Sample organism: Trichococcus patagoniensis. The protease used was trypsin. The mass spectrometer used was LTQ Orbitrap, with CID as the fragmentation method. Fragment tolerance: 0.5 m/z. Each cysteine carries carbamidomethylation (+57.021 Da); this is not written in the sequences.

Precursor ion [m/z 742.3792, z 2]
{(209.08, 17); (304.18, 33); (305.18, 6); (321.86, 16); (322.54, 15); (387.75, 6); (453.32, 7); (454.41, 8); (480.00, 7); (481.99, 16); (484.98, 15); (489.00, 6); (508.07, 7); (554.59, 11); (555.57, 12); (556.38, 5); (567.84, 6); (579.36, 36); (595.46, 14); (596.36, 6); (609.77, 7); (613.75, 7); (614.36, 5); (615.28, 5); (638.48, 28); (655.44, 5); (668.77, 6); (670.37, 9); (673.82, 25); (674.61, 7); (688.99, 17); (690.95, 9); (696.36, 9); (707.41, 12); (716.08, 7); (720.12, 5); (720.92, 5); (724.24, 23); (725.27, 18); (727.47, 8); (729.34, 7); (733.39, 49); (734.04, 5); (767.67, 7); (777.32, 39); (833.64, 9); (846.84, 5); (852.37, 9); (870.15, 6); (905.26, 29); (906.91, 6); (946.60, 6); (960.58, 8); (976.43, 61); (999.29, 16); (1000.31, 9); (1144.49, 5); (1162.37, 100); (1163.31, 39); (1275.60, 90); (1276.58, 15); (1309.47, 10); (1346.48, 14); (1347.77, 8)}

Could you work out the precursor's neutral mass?
1482.744 Da, found by subtracting 1.00728 from the m/z and multiplying the difference by 2.

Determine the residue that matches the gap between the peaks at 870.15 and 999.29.
It works out to 129.14, which fits glutamate (E) (residue mass 129.04).

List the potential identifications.
HALWAKYEYFR
Confidence in the match: 99%
Competing matches: none

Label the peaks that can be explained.
484.98 → y3+
614.36 → y4+
777.32 → y5+
905.26 → y6+
453.32 → y6++
976.43 → y7+
1162.37 → y8+
1275.60 → y9+
638.48 → y9++
1346.48 → y10+
673.82 → y10++
209.08 → b2+
508.07 → b4+
579.36 → b5+
707.41 → b6+
870.15 → b7+
999.29 → b8+
1309.47 → b10+
852.37 → b7-H2O+
304.18 → b3-H2O+ or y2-H2O+
321.86 → y2+ or b3+
733.39 → parent-H2O++
1000.31 → b8+ M+1
1163.31 → y8+ M+1
1276.58 → y9+ M+1

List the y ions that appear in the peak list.
y3, y4, y5, y6, y7, y8, y9 and y10.

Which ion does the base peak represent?
For m/z 1162.37, the assignment is y8+: the last 8 residues (WAKYEYFR), charge 1+.

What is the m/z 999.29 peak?
m/z 999.29 is due to b8+, that is, the first 8 residues (HALWAKYE), charge 1+.